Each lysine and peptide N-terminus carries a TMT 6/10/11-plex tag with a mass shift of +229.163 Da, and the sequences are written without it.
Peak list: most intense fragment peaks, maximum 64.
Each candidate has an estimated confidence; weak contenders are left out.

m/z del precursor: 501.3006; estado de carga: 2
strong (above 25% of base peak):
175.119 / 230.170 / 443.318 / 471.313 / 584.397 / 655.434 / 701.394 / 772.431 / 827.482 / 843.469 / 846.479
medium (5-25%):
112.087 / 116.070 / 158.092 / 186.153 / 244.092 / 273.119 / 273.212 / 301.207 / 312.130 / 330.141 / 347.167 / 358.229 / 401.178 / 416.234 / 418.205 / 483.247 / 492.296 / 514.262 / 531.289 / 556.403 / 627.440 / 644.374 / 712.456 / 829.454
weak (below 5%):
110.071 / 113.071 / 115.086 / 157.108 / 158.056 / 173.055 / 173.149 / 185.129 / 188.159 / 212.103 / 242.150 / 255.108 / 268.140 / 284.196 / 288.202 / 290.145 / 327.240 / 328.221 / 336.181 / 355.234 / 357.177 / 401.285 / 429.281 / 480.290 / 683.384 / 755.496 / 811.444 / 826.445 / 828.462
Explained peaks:
- y1 +R, 175.119
- y2 +D, 290.145
- y3 +G, 347.167
- y4 +A, 418.205
- y5 +L, 531.289
- y6 +L, 644.374
- y7 +G, 701.394
- b1 +A, 301.207
- b2 +G, 358.229
- b3 +L, 471.313
- b4 +L, 584.397
- b5 +A, 655.434
- b6 +G, 712.456
- b7 +D, 827.482
- y1-H2O, 157.108
- y1-NH3, 158.092
- y2-NH3, 273.119
- y3-NH3, 330.141
- y4-NH3, 401.178
- y5-NH3, 514.262
- y7-H2O, 683.384
- a1, 273.212
- a3, 443.318
- a4, 556.403
- a5, 627.440
- p-H2O²⁺, 492.296
- int GD, 173.055
- int LA, 185.129
- int LAG, 242.150
- int AGD, 244.092
- int GLL, 284.196
- int GLLA, 355.234
- int LAGD, 357.177
- imm R-NH3, 112.087
- whole tag, 230.170
Possible identities:
#1 AGLLAGDR (near certain, 99%)
Modified residues: only the fixed ones | Elemental formula: C40[13C]4H77N12[15N]O13 | Calculated mass: 1000.5868 Da | Mass error: -0.2 ppm | Matched intensity: 75% | Bond coverage: 7 of 7 | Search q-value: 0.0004 | Stretches of unproven order: none

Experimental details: Organism: Canis lupus familiaris. Conditions of this sample: strain: MDCK-II. Protein cleavage by trypsin. The mass spectrometer used for acquisition was Orbitrap Fusion Lumos.